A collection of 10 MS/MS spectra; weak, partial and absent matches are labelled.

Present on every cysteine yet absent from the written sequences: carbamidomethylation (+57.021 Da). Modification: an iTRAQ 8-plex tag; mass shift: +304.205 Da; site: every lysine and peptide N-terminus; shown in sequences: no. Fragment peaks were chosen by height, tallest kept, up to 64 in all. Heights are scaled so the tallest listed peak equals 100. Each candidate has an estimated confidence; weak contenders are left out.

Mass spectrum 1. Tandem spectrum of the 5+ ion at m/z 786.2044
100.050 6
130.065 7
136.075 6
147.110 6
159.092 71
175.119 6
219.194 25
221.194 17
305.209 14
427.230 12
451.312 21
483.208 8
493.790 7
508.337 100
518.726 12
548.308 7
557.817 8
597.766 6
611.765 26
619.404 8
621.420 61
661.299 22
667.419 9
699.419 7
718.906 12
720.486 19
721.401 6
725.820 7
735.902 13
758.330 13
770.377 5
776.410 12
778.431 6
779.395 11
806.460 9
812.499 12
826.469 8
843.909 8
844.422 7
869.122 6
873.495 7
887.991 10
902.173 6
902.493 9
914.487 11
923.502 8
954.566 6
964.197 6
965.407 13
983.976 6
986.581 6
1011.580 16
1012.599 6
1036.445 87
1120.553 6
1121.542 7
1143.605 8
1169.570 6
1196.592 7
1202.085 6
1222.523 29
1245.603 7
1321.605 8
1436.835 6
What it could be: {"SDNNDDAWVEAQGTKYSPSQIGSM(ox)VLGK with an M+1 precursor": "high, 90%"}
Bond coverage: 13 of 27
Protein match: Heat shock protein 70 (PTTT1_LOCUS3339, A0A8J9X113)
Stretches of unproven order: S1-D6, E10-K15, P18-I21, S23-M24
Ion assignments: 508.337 (y2), 1036.445 (b7), 159.092 (imm(W)), 621.420 (y3), 1222.523 (b8), 451.312 (y1), 720.486 (y4), 1011.580 (y7), 965.407 (b6), 718.906 (y11²⁺), 1321.605 (b9), 1245.603 (b17²⁺), 964.197 (y21³⁺), 1202.085 (b16²⁺), 136.075 (imm(Y)), 1120.553 (b15²⁺), 954.566 (y6), 902.173 (y20³⁺)

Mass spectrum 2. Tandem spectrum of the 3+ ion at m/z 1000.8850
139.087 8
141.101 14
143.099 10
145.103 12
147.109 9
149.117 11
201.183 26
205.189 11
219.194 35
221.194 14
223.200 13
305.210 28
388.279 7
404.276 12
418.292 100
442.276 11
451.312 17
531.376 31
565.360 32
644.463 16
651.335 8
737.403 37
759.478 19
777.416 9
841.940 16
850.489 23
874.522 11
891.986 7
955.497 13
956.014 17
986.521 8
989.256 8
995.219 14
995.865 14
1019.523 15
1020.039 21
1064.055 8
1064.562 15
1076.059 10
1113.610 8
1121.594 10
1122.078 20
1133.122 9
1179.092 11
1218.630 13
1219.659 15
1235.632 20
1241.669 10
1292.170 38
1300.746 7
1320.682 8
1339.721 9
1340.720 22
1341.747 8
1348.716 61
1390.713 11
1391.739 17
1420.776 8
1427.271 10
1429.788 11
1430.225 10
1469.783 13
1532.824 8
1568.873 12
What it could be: no confident match

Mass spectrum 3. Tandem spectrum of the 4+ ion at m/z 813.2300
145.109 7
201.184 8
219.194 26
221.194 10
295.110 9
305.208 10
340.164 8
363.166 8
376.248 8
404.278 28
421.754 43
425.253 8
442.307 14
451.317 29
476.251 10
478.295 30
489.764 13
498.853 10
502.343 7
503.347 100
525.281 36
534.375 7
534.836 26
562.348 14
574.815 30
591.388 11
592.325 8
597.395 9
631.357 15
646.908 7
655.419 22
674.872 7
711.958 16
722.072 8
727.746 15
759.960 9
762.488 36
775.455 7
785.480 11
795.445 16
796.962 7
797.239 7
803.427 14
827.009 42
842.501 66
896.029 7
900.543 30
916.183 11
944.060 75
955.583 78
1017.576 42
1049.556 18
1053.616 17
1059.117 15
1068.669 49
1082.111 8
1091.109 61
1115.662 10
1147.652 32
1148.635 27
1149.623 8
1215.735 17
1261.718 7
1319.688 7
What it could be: {"VVPGQGIIFM(ox)SFETIQNALKK with an M+1 precursor": "very high, 99%"}
Bond coverage: 18 of 20
Protein match: Uncharacterized protein (PTTT1_LOCUS45401, A0A8J9SV17)
Stretches of unproven order: P3-Q5
Ion assignments: 503.347 (b2), 955.583 (b7), 944.060 (y11²⁺), 842.501 (b6), 1091.109 (y13²⁺), 1068.669 (b8), 1017.576 (y12²⁺), 827.009 (y9²⁺), 762.488 (y8²⁺), 1147.652 (y14²⁺), 900.543 (y10²⁺), 451.317 (y1), 404.278 (b1), 655.419 (y6²⁺), 1215.735 (b9), 711.958 (y7²⁺), 1059.117 (y13-CH4SO²⁺), 727.746 (y13³⁺), 442.307 (y2²⁺), 916.183 (y19³⁺), 785.480 (b5), 591.388 (y5²⁺), 498.853 (y3²⁺), 295.110 (internal FM(ox)), 1082.111 (y13-H2O²⁺), 646.908 (y6-NH3²⁺), 534.375 (y4²⁺)

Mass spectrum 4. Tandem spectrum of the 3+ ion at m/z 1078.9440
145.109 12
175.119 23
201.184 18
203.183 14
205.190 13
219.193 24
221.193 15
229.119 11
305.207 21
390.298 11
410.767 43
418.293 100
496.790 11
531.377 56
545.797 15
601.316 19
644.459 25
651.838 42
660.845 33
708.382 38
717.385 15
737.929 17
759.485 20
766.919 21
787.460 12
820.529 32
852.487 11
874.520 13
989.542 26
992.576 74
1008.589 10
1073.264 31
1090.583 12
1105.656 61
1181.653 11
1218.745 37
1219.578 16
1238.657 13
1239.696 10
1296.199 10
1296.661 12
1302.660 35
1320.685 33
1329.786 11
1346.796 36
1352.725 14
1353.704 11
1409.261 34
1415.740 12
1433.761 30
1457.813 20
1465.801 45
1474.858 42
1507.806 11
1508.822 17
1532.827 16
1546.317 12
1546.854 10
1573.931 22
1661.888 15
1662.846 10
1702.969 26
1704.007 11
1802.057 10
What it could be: {"IILDDN(deam)TETIVEVQQLLGDNKVR": "very high, 99%"}
Error: +4.1 ppm
Bond coverage: 19 of 22
Protein match: ATP synthase subunit beta, chloroplastic (atpB, A0T0D2)
Stretches of unproven order: G18-D19, N20-V22
Ion assignments: 418.293 (b1), 992.576 (y6), 1105.656 (y7), 531.377 (b2), 410.767 (y4²⁺), 1474.858 (y10), 1218.745 (y8), 1346.796 (y9), 1302.660 (b9-H2O), 1409.261 (y22²⁺), 1320.685 (b9), 820.529 (y4), 1073.264 (p-NH3³⁺), 1433.761 (b10), 989.542 (b6), 1702.969 (y12), 644.459 (b3), 175.119 (y1), 1573.931 (y11), 759.485 (b4), 1457.813 (y10-NH3), 737.929 (y10²⁺), 1532.827 (b11), 1661.888 (b12), 1352.725 (y21²⁺), 874.520 (b5), 1238.657 (y19²⁺), 787.460 (y11²⁺), 1090.583 (b7), 1415.740 (b10-H2O), 496.790 (y6²⁺), 229.119 (internal LD), 390.298 (a1), 1329.786 (y9-NH3), 1008.589 (y15²⁺), 1802.057 (y13)

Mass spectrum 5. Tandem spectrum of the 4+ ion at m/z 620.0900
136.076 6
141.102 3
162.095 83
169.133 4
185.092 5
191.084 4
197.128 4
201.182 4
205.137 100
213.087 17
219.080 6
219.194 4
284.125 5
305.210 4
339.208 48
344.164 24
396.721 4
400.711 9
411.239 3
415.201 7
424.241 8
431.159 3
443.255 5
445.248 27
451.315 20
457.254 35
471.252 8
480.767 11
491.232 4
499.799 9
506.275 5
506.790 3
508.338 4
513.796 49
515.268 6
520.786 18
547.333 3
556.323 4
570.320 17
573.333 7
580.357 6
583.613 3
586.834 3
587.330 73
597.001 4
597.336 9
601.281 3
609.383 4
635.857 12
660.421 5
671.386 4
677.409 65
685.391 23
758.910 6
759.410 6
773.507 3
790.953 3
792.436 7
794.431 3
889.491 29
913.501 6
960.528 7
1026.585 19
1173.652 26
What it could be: {"THQELIFPVM(ox)APDPEK with an M+1 precursor": "very high, 99%"}
Bond coverage: 12 of 15
Protein match: Cytochrome f (petA, A0T0C9)
Stretches of unproven order: T1-E4
Ion assignments: 587.330 (b7²⁺), 677.409 (y3), 513.796 (b6²⁺), 339.208 (y3²⁺), 457.254 (b5²⁺), 889.491 (y5), 445.248 (y5²⁺), 1173.652 (b7), 344.164 (internal PVM(ox)), 685.391 (b9²⁺), 451.315 (y1), 1026.585 (b6), 213.087 (internal PD), 635.857 (b8²⁺), 480.767 (y6²⁺), 400.711 (b4²⁺), 792.436 (y4), 960.528 (y6), 415.201 (internal PVM(ox)A), 219.080 (internal M(ox)A), 759.410 (b10²⁺ iso1), 580.357 (y2), 758.910 (b10²⁺), 913.501 (b5), 284.125 (internal APD), 185.092 (internal PD-CO), 305.210 (whole tag), 491.232 (internal FPVM(ox)), 169.133 (internal PV-CO), 191.084 (internal M(ox)A-CO), 197.128 (internal PV), 396.721 (y4²⁺), 431.159 (internal M(ox)APD), 794.431 (b11²⁺)

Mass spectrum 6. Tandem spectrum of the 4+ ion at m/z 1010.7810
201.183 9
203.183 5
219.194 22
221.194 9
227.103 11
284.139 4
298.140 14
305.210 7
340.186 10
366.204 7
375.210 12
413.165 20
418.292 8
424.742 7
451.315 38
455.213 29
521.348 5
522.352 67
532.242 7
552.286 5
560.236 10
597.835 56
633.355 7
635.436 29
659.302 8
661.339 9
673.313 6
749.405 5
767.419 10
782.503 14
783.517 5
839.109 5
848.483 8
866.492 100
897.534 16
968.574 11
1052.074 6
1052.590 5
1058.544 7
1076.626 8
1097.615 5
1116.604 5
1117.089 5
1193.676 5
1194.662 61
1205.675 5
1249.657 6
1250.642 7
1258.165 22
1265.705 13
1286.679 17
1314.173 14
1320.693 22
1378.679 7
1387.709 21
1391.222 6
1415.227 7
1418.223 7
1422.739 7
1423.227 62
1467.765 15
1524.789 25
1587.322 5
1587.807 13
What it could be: {"LM(ox)TTVPLEDFGPWEEKEFAPEADFLAK with an M+1 precursor": "very high, 99%"}
Bond coverage: 21 of 26
Protein match: Uncharacterized protein (PHATRDRAFT_47103, B7G2G3)
Stretches of unproven order: M2-T4, P6-L7, P12-W13, E15-K16
Ion assignments: 866.492 (b5), 522.352 (y2), 1423.227 (b19²⁺), 1194.662 (y8), 597.835 (y8²⁺), 451.315 (y1), 635.436 (y3), 455.213 (internal PLED), 1524.789 (b11), 1320.693 (b9), 1258.165 (y16²⁺), 1387.709 (b18²⁺), 413.165 (internal PEAD), 1286.679 (y17²⁺), 897.534 (y5), 1467.765 (b10), 782.503 (y4), 298.140 (internal APE), 1314.173 (b17²⁺), 1265.705 (y9), 968.574 (y6), 227.103 (internal PE), 560.236 (internal PEADF), 340.186 (internal PLE), 767.419 (b4), 848.483 (b5-H2O), 659.302 (internal PLEDFG), 418.292 (b1), 1076.626 (b7), 305.210 (whole tag), 633.355 (y9²⁺), 1058.544 (y22³⁺), 1052.074 (y13²⁺), 673.313 (internal PEADFL), 1249.657 (b16²⁺), 839.109 (y16³⁺), 1205.675 (b8), 749.405 (b4-H2O), 1587.322 (y22²⁺), 1097.615 (y7), 1116.604 (y14²⁺), 284.139 (internal PW)

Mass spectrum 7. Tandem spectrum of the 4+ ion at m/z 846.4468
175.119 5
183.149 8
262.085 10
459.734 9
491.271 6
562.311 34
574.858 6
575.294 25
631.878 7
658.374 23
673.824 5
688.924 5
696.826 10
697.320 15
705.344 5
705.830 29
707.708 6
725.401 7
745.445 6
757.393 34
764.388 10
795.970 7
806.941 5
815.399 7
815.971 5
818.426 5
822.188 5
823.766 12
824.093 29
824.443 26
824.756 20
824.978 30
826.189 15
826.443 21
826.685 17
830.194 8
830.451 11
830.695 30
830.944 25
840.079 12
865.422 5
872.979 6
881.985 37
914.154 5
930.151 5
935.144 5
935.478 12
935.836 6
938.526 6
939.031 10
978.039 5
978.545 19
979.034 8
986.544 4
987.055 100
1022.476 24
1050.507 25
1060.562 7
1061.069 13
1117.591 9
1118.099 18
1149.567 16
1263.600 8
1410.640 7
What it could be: {"DAAW(ox)TANVNM(ox)PIDGTNINGANVSIKR": "moderate, 75%"}
Ion assignments: 987.055 (y16²⁺), 881.985 (y14²⁺), 562.311 (b3), 1050.507 (b7), 658.374 (y16³⁺), 978.545 (y16-NH3²⁺), 1118.099 (y18²⁺ iso1), 1149.567 (b8), 1061.069 (y17²⁺ iso1), 939.031 (y15²⁺ iso1), 764.388 (b4), 1117.591 (y18²⁺), 1410.640 (b10), 795.970 (y12²⁺), 1060.562 (y17²⁺), 631.878 (y9²⁺), 938.526 (y15²⁺), 574.858 (y8²⁺), 745.445 (y11²⁺), 491.271 (b2), 872.979 (y14-H2O²⁺), 815.971 (y13-NH3²⁺), 865.422 (b5), 175.119 (y1), 978.039 (y16-H2O²⁺)

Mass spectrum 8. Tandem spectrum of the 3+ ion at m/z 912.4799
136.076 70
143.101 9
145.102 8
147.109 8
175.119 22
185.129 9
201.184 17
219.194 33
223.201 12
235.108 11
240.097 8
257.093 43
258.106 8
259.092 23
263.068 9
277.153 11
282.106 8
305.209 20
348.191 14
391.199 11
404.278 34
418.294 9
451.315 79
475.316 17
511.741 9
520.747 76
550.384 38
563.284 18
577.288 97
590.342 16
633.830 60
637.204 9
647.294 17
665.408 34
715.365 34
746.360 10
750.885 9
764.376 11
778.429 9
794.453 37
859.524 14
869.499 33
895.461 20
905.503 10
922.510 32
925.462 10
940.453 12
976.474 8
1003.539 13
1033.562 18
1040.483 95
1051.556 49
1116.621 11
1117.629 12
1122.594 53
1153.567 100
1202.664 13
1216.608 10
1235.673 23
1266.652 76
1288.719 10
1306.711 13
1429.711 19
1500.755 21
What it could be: {"VADSTM(ox)DLLYALAEQQ(deam)DVK": "high, 95%"}
Error: -0.6 ppm
Bond coverage: 17 of 18
Stretches of unproven order: S4-T5
Ion assignments: 1153.567 (b8), 1040.483 (b7), 451.315 (y1), 1266.652 (b9), 136.076 (imm(Y)), 1122.594 (y7), 1051.556 (y6), 550.384 (y2), 794.453 (y4), 665.408 (y3), 404.278 (b1), 922.510 (y5), 1235.673 (y8), 1500.755 (b11), 305.209 (whole tag), 1429.711 (b10), 475.316 (b2), 590.342 (b3), 348.191 (internal LYA), 1306.711 (y9), 277.153 (internal LY), 235.108 (internal YA), 925.462 (b6), 778.429 (b5), 185.129 (internal AL), 263.068 (internal M(ox)D), 258.106 (internal EQ), 240.097 (internal EQ-H2O)

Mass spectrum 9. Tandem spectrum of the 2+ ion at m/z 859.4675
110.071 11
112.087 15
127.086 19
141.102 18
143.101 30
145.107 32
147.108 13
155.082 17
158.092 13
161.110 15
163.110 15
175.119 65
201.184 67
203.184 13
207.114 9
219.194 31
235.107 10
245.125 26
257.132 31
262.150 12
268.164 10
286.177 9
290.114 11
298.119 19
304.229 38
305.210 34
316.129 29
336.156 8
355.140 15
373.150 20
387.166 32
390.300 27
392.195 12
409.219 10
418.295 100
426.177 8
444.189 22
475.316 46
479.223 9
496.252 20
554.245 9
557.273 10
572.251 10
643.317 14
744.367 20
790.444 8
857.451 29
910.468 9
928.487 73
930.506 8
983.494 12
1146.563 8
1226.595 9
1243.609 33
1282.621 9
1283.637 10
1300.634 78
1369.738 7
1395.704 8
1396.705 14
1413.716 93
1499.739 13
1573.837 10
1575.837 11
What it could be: {"LGPW(diox)ALTFSFSR": "high, 90%"}
Error: +3.6 ppm
Bond coverage: 11 of 11
Protein match: Fructose-bisphosphate aldolase (PTTT1_LOCUS32961, A0A8J9TRB0)
Stretches of unproven order: none
Ion assignments: 418.295 (b1), 1300.634 (y11), 928.487 (y8), 175.119 (y1), 475.316 (b2), 305.210 (whole tag), 1243.609 (y10), 387.166 (internal PW(diox)A), 857.451 (y7), 316.129 (internal PW(diox)), 390.300 (a1), 245.125 (y2-NH3), 444.189 (internal GPW(diox)A), 496.252 (y4), 373.150 (internal GPW(diox)), 744.367 (y6), 127.086 (internal GP-CO), 155.082 (internal GP), 112.087 (imm(R-NH3)), 643.317 (y5), 158.092 (y1-NH3), 262.150 (y2), 392.195 (y3-NH3), 290.114 (internal W(diox)A), 268.164 (internal ALT-H2O), 409.219 (y3), 235.107 (internal FS), 207.114 (internal FS-CO), 1226.595 (y10-NH3), 1282.621 (y11-H2O), 479.223 (y4-NH3), 910.468 (y8-H2O), 286.177 (internal ALT), 790.444 (b4), 1146.563 (y9), 336.156 (internal TFS)

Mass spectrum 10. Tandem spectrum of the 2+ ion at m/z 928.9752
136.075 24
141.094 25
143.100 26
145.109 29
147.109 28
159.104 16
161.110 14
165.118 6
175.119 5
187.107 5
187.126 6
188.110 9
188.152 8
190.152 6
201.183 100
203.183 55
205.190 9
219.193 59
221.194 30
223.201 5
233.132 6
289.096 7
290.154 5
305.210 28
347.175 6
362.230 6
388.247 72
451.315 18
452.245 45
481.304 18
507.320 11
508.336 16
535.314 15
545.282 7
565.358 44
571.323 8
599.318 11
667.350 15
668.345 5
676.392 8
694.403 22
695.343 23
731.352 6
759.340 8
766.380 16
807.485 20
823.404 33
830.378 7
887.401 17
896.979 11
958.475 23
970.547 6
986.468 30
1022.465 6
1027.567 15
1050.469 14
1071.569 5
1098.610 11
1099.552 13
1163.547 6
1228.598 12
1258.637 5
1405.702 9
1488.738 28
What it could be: {"M(ox)FCAGYLEGGK": "very high, 99%"}
Error: -3.4 ppm
Bond coverage: 10 of 10
Protein match: Serine protease 1 (PRSS1, P00760)
Cleavage: one end was not made by the enzyme
Stretches of unproven order: none
Ion assignments: 452.245 (b1), 565.358 (y3), 823.404 (b5-CH4SO), 986.468 (b6-CH4SO), 305.210 (whole tag), 136.075 (imm(Y)), 695.343 (b3-CH4SO), 694.403 (y4), 807.485 (y5), 451.315 (y1), 887.401 (b5), 508.336 (y2), 766.380 (b4-CH4SO), 535.314 (b2-CH4SO), 1027.567 (y7), 1050.469 (b6), 1099.552 (b7-CH4SO), 1228.598 (b8-CH4SO), 1098.610 (y8), 599.318 (b2), 896.979 (p-CH4SO²⁺), 1405.702 (y10), 759.340 (b3), 571.323 (a2), 676.392 (y4-H2O), 289.096 (internal CAG), 830.378 (b4), 1022.465 (a6), 970.547 (y6), 1163.547 (b7), 731.352 (a3), 1258.637 (y9)

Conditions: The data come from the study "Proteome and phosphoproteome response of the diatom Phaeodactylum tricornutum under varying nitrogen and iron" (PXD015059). The sample is from Phaeodactylum tricornutum. The proteins were cleaved with trypsin. Spectra were acquired on LTQ Orbitrap Velos.